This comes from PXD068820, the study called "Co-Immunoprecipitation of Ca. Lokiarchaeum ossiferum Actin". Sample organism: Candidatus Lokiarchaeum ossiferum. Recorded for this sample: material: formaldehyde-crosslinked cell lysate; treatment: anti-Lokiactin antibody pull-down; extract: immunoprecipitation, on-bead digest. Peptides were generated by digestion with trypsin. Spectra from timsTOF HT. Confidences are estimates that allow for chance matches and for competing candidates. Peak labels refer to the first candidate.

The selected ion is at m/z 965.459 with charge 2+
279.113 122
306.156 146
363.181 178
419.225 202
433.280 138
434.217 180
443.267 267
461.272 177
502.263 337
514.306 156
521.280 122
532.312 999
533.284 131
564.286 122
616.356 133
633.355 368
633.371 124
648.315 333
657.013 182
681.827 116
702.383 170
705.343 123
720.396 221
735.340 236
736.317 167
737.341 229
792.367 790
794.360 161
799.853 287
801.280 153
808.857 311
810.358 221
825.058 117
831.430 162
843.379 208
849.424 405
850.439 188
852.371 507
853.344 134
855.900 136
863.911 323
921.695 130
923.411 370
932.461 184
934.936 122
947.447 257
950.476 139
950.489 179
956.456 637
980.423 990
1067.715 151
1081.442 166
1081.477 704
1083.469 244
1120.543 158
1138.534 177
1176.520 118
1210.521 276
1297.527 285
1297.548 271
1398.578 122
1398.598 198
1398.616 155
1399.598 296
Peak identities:
306.16 → y2
363.18 → y3
419.23 → internal ISFA
433.28 → a4
434.22 → y4
443.27 → b4-H2O
461.27 → b4
514.31 → b5-H2O
532.31 → b5
533.28 → y5
633.36 → b6
648.32 → y6
702.38 → b7-H2O
720.40 → b7
735.34 → y7
792.37 → y8
799.85 → y16-H2O²⁺
808.86 → y16²⁺
831.43 → b8-H2O
843.38 → y17-H2O²⁺
849.42 → b8
852.37 → y17²⁺
923.41 → y9
932.46 → b9-H2O
950.49 → b9
956.46 → p-H2O²⁺
980.42 → y10
1081.48 → y11
1120.54 → b11-H2O
1138.53 → b11
1210.52 → y12
1297.55 → y13
1398.60 → y14
1399.60 → y14 M+1
Peptide: LISFATSETGMGSDVAGMR 99%
Theoretical neutral mass: 1928.8972 Da | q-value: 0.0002 | From protein: Crotonobetainyl-CoA reductase (NEF87_000329, A0ABY6HN94) | Residues whose order the peaks leave open: M18-R19